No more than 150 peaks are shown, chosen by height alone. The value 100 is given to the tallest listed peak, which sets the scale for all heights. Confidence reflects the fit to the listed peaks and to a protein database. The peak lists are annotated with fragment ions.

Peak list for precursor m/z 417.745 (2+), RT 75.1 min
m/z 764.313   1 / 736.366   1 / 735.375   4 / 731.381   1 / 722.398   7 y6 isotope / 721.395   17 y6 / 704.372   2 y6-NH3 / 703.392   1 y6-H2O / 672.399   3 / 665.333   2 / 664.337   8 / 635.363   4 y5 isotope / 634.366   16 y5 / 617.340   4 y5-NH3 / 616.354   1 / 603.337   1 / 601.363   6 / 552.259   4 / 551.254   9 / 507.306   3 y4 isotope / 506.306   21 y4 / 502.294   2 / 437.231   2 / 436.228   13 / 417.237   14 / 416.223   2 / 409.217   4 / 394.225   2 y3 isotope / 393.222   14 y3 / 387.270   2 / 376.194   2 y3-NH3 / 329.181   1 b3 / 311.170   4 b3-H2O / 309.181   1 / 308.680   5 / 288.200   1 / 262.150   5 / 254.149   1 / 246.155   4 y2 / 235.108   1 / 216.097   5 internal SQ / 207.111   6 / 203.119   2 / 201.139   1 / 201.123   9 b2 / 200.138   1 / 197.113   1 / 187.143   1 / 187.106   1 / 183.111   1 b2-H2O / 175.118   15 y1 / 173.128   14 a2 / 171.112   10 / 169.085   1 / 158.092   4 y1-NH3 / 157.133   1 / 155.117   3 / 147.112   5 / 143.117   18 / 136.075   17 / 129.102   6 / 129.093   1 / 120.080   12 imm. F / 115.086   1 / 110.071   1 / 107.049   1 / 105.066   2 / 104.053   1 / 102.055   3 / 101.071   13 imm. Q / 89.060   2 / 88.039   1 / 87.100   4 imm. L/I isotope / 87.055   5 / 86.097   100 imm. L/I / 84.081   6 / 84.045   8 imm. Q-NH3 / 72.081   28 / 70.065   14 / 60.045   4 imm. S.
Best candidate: LSQLFAR
Confidence: 0.99
Elemental formula: C38H63N11O10
Matched intensity: 55%
Cleavages seen: 6 of 6
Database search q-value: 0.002
Neutral mass: 833.475 Da
Residues the ladder does not order: none

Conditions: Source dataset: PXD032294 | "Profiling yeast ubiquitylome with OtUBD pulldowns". The sample was obtained from Saccharomyces cerevisiae. Sample details: material: whole cell lysate, affinity pulldown eluate; medium: YPD; time: mid-exponential phase. Protease: trypsin. Instrument = Q Exactive.